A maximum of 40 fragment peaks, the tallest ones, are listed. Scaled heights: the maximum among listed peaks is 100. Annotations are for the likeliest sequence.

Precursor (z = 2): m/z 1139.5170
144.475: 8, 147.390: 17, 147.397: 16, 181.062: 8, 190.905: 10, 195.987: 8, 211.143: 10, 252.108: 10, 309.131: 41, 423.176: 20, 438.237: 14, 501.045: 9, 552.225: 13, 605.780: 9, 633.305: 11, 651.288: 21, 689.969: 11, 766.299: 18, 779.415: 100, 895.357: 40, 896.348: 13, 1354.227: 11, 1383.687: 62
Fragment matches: {"y3": 438.237, "y6": 779.415, "y11": 1383.687, "b3": 309.131, "b4": 423.176, "b6": 651.288, "b8": 895.357, "int PL": 211.143, "int HN": 252.108}
Peptide matches:
  NGHNEVDEPMFTQPLMYQK, fairly high
Modifications: none
Formula: C99H148N26O32S2
Intensity explained: 66%
Bonds covered: 6 of 18
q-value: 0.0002
Neutral mass: 2277.019 Da
Order not fixed by the main ion series: N1-H3, E5-V6, D7-E8, P9-Q13, P14-M16, Y17-K19

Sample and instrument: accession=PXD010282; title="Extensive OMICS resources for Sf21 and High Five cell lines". Species in the dataset: Spodoptera frugiperda and Trichoplusia ni. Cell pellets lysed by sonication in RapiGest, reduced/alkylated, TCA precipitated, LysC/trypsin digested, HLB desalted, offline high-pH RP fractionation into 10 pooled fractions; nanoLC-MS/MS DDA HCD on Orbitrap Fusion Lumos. Sample details: strain: High Five; material: cells; extract: tryptic peptides, high pH reversed-phase prefractionated; method: MaxQuant Andromeda peak list, HCD FTMS. Peptides were produced with trypsin as the protease. Charge deconvolution was applied to those fragments whose charge was readable.